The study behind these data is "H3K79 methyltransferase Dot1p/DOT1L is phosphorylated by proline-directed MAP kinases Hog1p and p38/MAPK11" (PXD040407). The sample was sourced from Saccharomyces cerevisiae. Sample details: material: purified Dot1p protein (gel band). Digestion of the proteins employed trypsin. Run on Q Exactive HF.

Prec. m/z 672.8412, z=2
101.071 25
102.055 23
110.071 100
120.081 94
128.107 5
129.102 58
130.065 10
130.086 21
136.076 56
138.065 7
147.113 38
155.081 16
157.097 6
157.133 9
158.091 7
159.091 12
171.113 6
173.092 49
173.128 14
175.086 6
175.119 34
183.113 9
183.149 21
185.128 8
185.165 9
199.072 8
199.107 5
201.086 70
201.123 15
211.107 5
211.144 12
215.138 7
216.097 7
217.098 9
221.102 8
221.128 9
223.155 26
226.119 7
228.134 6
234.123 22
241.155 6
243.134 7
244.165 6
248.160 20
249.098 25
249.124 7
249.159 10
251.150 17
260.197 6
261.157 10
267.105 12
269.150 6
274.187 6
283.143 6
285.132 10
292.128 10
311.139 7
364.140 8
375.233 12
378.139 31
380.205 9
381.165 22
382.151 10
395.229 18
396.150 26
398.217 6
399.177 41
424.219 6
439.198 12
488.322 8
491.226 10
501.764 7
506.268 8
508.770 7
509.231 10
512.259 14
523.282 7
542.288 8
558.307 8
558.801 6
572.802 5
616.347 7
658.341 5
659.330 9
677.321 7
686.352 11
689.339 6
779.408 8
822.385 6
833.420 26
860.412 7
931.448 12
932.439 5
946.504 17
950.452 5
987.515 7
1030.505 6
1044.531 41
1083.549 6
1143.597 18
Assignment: NFHIFYQFTK
Chance of being right: 99%
PTMs: none
Calculated mass: 1343.6663 Da
Bonds covered: 8 of 9
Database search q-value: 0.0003
Measured neutral mass: 1343.668 Da
Stretches of unproven order: N1-F2
Peak labels:
ion	m/z
immonium H	110.071
immonium F	120.081
y_1-H2O	129.102
immonium Y	136.076
b_3	399.177
y_1	147.113
y_6	833.420
immonium Q	101.071
b_3-H2O	381.165
a_2	234.123
y_1-NH3	130.086
y_2	248.160
y_3	395.229
y_7	946.504
b_4	512.259
int. FYQ	439.198
y_5	686.352
b_3-NH3	382.151
b_5	659.330
y_8 2+	542.288
y_4	523.282
int. IFY	424.219
int. FHI	398.217
y_8	1083.549
b_6	822.385
b_7-H2O	932.439
b_7	950.452